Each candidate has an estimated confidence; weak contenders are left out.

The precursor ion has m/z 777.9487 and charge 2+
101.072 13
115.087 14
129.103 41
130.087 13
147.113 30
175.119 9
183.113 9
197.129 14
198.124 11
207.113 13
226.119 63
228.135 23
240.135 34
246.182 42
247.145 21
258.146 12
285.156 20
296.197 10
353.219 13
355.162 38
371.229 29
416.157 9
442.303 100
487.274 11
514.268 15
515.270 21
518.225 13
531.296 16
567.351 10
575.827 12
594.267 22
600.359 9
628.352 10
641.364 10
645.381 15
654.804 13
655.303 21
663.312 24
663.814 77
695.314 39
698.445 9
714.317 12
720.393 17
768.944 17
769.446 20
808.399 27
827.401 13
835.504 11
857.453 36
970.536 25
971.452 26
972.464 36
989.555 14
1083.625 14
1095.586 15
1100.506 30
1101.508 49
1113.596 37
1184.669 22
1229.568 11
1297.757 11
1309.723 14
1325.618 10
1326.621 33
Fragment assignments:
| m/z | ion |
|---|---|
| 129.103 | y1-H2O |
| 130.087 | y1-NH3 |
| 147.113 | y1 |
| 240.135 | b2-H2O |
| 246.182 | y2 |
| 258.146 | b2 |
| 296.197 | int. PVV |
| 353.219 | b3-H2O |
| 371.229 | b3 |
| 416.157 | int. HYD |
| 442.303 | y4 |
| 567.351 | b5-H2O |
| 698.445 | b6 |
| 720.393 | y6 |
| 768.944 | parent-H2O++ |
| 769.446 | parent-H2O++ isotope |
| 835.504 | b7 |
| 857.453 | y7 |
| 970.536 | y8 |
| 1083.625 | y9 |
| 1095.586 | b9-H2O |
| 1113.596 | b9 |
| 1184.669 | y10 |
| 1297.757 | y11 |
| 1309.723 | b11 |
Best match: EKLTLLHYDPVVK
ID confidence: 0.99
Other possibilities: nothing close
Molecular formula: C73H119N17O20 | Calculated monoisotopic mass: 1553.8817 Da | Precursor error: +0.7 ppm | Bonds covered: 9 of 12 | From protein: Large ribosomal subunit protein bL33m (MRPL33, O75394) | Residues: 39-51 | Observed mass: 1553.883 Da | Residues whose order the peaks leave open: E1-K2, Y8-D9, P10-V11
Likely also present: LNPQEYLTSTAC(+57.02)R [z=2] - y1 175.119, b2 228.135, y5 594.267, y6 695.314, y7 808.399, y9 1100.506, y11 1325.618

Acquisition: This one is from Homo sapiens. Sample conditions: material: bladder tissue; method: LC-MS/MS, Q Exactive HF. Proteins were proteolysed with trypsin. Fragmentation: HCD.